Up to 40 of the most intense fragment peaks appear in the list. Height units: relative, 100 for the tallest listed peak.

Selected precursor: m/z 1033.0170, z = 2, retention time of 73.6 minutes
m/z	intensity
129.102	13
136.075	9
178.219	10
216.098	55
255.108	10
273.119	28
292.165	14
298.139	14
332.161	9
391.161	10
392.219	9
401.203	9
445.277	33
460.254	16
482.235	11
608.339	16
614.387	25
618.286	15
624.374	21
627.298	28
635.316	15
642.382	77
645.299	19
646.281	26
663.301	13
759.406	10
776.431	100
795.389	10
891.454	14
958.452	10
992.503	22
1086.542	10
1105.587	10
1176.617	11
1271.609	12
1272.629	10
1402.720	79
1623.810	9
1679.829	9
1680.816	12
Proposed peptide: NTGLGGYPEAITDPAYKGQI [almost certain]
Chemical formula: C92H141N23O31
Error: +1.5 ppm
Intensity explained: 67%
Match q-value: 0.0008
Protein match: Carbamoyl-phosphate synthase [ammonia], mitochondrial (CPS1, P31327)
Organism: Homo sapiens
Precursor neutral mass: 2064.019 Da
Labelled peaks:
129.102	13	unassigned
136.075	9	Y immonium
178.219	10	unassigned
216.098	55	b2
255.108	10	b3-H2O
273.119	28	b3
292.165	14	int. YK
298.139	14	int. PEA
332.161	9	int. PAY
391.161	10	unassigned
392.219	9	unassigned
401.203	9	int. AITD
445.277	33	y4
460.254	16	int. PAYK
482.235	11	b6-H2O
608.339	16	y5
614.387	25	unassigned
618.286	15	unassigned
624.374	21	unassigned
627.298	28	int. PEAITD
635.316	15	unassigned
642.382	77	unassigned
645.299	19	b7-H2O
646.281	26	b7-NH3
663.301	13	unassigned
759.406	10	y7-NH3
776.431	100	y7
795.389	10	unassigned
891.454	14	y8
958.452	10	unassigned
992.503	22	y9
1086.542	10	unassigned
1105.587	10	y10
1176.617	11	y11
1271.609	12	unassigned
1272.629	10	unassigned
1402.720	79	y13
1623.810	9	unassigned
1679.829	9	y16
1680.816	12	unassigned

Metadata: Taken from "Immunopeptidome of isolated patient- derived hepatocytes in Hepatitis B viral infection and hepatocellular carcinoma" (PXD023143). The sample derives from Homo sapiens. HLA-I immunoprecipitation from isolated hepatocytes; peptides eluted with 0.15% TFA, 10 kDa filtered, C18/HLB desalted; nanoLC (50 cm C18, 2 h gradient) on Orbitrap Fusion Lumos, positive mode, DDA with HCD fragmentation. Sample conditions: extract: HLA-I bound peptides (immunoprecipitation). Take into account that no protease digestion was applied to these peptides. The fragmentation method was HCD, and the measurements were made on Orbitrap Fusion Lumos.